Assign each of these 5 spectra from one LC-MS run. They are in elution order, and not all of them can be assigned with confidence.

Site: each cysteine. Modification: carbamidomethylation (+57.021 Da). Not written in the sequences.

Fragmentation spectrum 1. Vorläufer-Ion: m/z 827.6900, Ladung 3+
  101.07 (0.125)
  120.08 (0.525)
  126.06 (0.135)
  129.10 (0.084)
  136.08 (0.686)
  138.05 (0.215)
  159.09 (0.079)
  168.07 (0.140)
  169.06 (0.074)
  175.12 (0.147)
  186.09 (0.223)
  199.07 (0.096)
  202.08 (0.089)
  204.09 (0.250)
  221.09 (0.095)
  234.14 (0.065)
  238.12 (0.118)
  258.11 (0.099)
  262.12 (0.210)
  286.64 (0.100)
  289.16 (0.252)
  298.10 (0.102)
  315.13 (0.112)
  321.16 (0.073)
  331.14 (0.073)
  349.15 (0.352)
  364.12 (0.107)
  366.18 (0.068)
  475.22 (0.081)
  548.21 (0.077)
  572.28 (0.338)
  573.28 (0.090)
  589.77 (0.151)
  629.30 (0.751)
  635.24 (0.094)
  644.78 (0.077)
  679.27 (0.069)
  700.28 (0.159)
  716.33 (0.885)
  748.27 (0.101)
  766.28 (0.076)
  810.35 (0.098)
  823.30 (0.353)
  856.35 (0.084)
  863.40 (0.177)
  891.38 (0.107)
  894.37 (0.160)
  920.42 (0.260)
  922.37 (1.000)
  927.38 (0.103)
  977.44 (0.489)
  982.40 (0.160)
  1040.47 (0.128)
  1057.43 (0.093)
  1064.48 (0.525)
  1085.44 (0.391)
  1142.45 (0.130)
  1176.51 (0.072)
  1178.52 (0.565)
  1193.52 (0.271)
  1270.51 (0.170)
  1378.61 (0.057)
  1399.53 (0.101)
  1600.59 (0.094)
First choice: QDHPSSMGVYGQESGGFSGPGENR picked at isotope +1
Confidence in the match: 60%
Alternatives: Q(+0.98)DHPSSMGVYGQESGGFSGPGENR, probability 30%
The extra dalton could be deamidation or an isotope peak.
Labelled peaks under the best match: 175.12 (y1), 289.16 (y2), 475.22 (y4), 238.12 (y4(2+)), 572.28 (y5), 286.64 (y5(2+)), 629.30 (y6), 716.33 (y7), 863.40 (y8), 920.42 (y9), 977.44 (y10), 1064.48 (y11), 1193.52 (y12), 1378.61 (y14), 1176.51 (y23(2+)), 364.12 (b3-NH3), 548.21 (b5-NH3), 635.24 (b6-NH3), 766.28 (b7-NH3), 823.30 (b8-NH3), 922.37 (b9-NH3), 1085.44 (b10-NH3), 1142.45 (b11-NH3), 1270.51 (b12-NH3), 1399.53 (b13-NH3), 700.28 (b13-NH3(2+)), 101.07 (a1), 186.09 (int(GQ)), 202.08 (int(SGG)), 221.09 (int(YG)), 258.11 (int(QE)), 315.13 (int(GQE)), 120.08 (Imm-F), 136.08 (Imm-Y)
Apparently also in the isolation window: FNSQPVGDCDFNVR, charge 2, m/z 827.87; its peaks: 262.12 (b2), 349.15 (b3), 810.35 (y6), 982.40 (y8), 1178.52 (y10)

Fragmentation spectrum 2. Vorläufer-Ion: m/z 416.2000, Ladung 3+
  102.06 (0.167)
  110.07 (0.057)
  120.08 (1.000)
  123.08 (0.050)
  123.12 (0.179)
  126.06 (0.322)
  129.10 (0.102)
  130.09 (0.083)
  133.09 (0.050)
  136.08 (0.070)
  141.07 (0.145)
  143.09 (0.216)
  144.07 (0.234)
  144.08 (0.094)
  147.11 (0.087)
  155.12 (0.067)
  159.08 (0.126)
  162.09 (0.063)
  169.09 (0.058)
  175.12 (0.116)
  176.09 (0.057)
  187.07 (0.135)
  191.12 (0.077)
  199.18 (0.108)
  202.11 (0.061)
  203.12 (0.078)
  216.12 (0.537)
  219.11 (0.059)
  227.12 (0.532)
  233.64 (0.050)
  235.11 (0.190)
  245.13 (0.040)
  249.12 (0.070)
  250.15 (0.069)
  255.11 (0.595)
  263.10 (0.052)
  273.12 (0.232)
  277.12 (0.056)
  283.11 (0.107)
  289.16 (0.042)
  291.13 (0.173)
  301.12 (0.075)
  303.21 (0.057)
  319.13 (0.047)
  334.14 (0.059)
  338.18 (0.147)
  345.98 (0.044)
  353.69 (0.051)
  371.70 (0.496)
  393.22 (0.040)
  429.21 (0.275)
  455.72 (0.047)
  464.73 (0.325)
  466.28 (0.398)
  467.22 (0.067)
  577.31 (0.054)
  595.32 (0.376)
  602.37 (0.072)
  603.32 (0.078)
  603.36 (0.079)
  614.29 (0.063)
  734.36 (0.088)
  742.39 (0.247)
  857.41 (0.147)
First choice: (+42.01)-EFADFEYRK
Confidence in the match: 90%
Alternatives: n/a
Theoretical neutral mass: 1245.5666 Da
Error: +9.3 ppm
Bonds covered: 7 of 8
Labelled peaks: 147.11 (y1), 303.21 (y2), 466.28 (y3), 233.64 (y3(2+)), 595.32 (y4), 742.39 (y5), 371.70 (y5(2+)), 857.41 (y6), 429.21 (y6(2+)), 464.73 (y7(2+)), 319.13 (b2), 129.10 (y1-H2O), 130.09 (y1-NH3), 577.31 (y4-H2O), 289.16 (y4-H2O(2+)), 455.72 (y7-H2O(2+)), 301.12 (b2-H2O), 144.07 (a1), 291.13 (a2), 159.08 (int(AD-CO)), 187.07 (int(AD)), 191.12 (int(FA-CO)), 219.11 (int(FA)), 235.11 (int(DF-CO)), 249.12 (int(FE-CO)), 263.10 (int(DF)), 277.12 (int(FE)), 334.14 (int(FAD)), 102.06 (Imm-E), 120.08 (Imm-F), 136.08 (Imm-Y)

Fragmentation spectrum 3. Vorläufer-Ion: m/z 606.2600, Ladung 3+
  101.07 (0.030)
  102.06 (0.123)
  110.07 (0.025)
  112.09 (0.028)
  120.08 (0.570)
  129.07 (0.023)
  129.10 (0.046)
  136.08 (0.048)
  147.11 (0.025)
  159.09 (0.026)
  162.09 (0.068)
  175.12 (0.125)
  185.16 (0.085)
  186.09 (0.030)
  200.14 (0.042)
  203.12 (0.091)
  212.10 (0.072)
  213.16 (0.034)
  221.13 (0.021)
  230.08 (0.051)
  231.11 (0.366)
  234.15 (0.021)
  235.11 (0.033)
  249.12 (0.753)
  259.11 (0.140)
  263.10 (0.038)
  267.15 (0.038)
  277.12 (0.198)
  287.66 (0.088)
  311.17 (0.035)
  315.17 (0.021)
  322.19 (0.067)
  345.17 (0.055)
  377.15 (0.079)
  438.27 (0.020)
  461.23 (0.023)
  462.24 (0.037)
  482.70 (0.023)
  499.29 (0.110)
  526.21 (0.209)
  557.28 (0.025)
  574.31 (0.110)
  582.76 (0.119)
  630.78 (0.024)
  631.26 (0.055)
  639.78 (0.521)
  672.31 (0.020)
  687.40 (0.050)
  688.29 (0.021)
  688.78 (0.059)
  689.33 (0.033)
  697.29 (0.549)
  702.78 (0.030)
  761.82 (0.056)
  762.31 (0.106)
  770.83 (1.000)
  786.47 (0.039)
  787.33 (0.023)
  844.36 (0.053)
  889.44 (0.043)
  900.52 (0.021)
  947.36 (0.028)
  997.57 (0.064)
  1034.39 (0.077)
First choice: (+42.01)-SFFDNISCDDNRER
Confidence in the match: 99%
Alternatives: n/a
Theoretical neutral mass: 1815.7482 Da
Error: +5.5 ppm
Bonds covered: 10 of 13
Labelled peaks: 175.12 (y1), 574.31 (y4), 287.66 (y4(2+)), 689.33 (y5), 345.17 (y5(2+)), 482.70 (y7(2+)), 526.21 (y8(2+)), 582.76 (y9(2+)), 639.78 (y10(2+)), 697.29 (y11(2+)), 770.83 (y12(2+)), 844.36 (y13(2+)), 277.12 (b2), 557.28 (y4-NH3), 672.31 (y5-NH3), 787.33 (y6-NH3), 947.36 (y7-NH3), 1034.39 (y8-NH3), 630.78 (y10-H2O(2+)), 631.26 (y10-NH3(2+)), 688.29 (y11-H2O(2+)), 688.78 (y11-NH3(2+)), 761.82 (y12-H2O(2+)), 762.31 (y12-NH3(2+)), 259.11 (b2-H2O), 102.06 (a1), 249.12 (a2), 230.08 (int(DN)), 235.11 (int(FD-CO)), 263.10 (int(FD)), 315.17 (int(NIS)), 377.15 (int(FDN)), 112.09 (Imm-R-NH3), 120.08 (Imm-F)

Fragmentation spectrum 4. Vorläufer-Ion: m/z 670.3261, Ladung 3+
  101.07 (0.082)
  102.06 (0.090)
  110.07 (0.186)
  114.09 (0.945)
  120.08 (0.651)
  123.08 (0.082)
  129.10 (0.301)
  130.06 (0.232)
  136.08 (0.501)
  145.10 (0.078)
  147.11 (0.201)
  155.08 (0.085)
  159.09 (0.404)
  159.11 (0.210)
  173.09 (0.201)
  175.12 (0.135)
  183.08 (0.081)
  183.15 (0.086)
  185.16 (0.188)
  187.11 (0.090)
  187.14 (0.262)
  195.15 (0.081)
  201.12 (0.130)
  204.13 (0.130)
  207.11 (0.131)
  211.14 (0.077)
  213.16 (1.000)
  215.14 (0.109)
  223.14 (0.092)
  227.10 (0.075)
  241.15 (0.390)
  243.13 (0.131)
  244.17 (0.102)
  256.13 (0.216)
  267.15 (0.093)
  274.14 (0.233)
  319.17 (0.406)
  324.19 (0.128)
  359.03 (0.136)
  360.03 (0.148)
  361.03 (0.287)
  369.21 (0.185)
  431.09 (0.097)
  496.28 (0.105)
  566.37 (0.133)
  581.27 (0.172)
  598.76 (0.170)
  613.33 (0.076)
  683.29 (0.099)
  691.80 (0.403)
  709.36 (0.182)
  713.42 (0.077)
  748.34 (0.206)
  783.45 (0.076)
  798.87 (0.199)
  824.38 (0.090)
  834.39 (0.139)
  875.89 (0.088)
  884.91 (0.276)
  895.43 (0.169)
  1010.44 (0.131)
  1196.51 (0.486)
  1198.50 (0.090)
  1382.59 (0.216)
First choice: (+42.01)-VVTATLWGEDADKFDGSR
Confidence in the match: 99%
Alternatives: n/a
Theoretical neutral mass: 2007.9538 Da
Error: +1.3 ppm
Bonds covered: 13 of 17
Labelled peaks: 175.12 (y1), 319.17 (y3), 581.27 (y5), 709.36 (y6), 824.38 (y7), 895.43 (y8), 1010.44 (y9), 1196.51 (y11), 598.76 (y11(2+)), 1382.59 (y12), 691.80 (y12(2+)), 748.34 (y13(2+)), 798.87 (y14(2+)), 834.39 (y15(2+)), 884.91 (y16(2+)), 241.15 (b2), 683.29 (y12-NH3(2+)), 875.89 (y16-H2O(2+)), 223.14 (b2-H2O), 324.19 (b3-H2O), 496.28 (b5-H2O), 114.09 (a1), 213.16 (a2), 145.10 (int(TA-CO)), 155.08 (int(TA-H2O)), 173.09 (int(TA)), 187.14 (int(TL-CO)), 201.12 (int(VT)), 215.14 (int(TL)), 256.13 (int(TAT-H2O)), 274.14 (int(TAT)), 102.06 (Imm-E), 120.08 (Imm-F), 159.09 (Imm-W)

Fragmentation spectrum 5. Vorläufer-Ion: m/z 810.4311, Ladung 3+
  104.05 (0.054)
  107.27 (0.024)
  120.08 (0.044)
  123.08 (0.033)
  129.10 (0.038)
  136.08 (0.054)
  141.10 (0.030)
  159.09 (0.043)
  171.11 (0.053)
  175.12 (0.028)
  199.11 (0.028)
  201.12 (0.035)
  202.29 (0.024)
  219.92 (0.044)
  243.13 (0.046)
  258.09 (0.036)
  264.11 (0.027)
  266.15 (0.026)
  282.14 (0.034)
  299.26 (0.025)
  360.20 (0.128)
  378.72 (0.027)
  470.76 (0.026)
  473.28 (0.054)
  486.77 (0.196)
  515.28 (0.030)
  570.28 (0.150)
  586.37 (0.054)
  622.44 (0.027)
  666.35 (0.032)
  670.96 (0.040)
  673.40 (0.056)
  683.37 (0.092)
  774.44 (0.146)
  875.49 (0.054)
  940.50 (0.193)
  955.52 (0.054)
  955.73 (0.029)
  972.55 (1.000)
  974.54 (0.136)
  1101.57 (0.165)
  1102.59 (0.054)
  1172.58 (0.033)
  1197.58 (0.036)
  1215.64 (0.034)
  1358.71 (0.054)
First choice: PASSNLLSGLMGSLEPTTSLLGQR
Confidence in the match: 99%
Alternatives: n/a
Theoretical neutral mass: 2428.2632 Da
Error: +3.4 ppm
Bonds covered: 13 of 23
Labelled peaks: 175.12 (y1), 360.20 (y3), 473.28 (y4), 586.37 (y5), 673.40 (y6), 774.44 (y7), 875.49 (y8), 972.55 (y9), 486.77 (y9(2+)), 1101.57 (y10), 1358.71 (y13), 570.28 (b6), 683.37 (b7), 940.50 (b10), 378.72 (y7-H2O(2+)), 955.52 (y9-NH3), 666.35 (b7-NH3), 1197.58 (b13-H2O), 141.10 (a2), 171.11 (int(GL)), 199.11 (int(PT)), 201.12 (int(LS)), 243.13 (int(LE)), 104.05 (Imm-M)

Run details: Sample species: Homo sapiens. The sample: tag: FLAG. The peptides come from proteins digested with trypsin. Dissociation method: HCD.